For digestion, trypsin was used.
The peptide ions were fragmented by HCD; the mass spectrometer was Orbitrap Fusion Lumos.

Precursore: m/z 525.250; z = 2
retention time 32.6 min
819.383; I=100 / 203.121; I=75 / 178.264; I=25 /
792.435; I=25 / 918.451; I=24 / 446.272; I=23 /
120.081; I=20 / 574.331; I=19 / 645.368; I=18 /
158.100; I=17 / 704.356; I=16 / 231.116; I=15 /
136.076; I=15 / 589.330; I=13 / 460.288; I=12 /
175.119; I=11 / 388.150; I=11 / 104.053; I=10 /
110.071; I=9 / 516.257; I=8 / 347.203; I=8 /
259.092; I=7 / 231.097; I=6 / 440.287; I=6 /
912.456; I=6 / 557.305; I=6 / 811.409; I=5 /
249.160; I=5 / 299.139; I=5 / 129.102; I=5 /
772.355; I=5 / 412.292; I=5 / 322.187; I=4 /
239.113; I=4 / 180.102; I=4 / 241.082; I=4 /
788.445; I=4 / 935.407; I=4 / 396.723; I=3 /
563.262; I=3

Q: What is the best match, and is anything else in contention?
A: MVDDELATR, probability 0.99

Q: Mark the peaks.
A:
819.383,y(7)
203.121,a(2)
918.451,y(8)
704.356,y(6)
231.116,b(2)
589.330,y(5)
460.288,y(4)
175.119,y(1)
104.053,M immonium
347.203,y(3)

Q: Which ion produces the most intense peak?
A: Ion y(7) is the peak at m/z 819.383: the last 7 residues (DDELATR), charge 1+.

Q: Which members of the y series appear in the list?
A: y1, y3, y4, y5, y6, y7 and y8.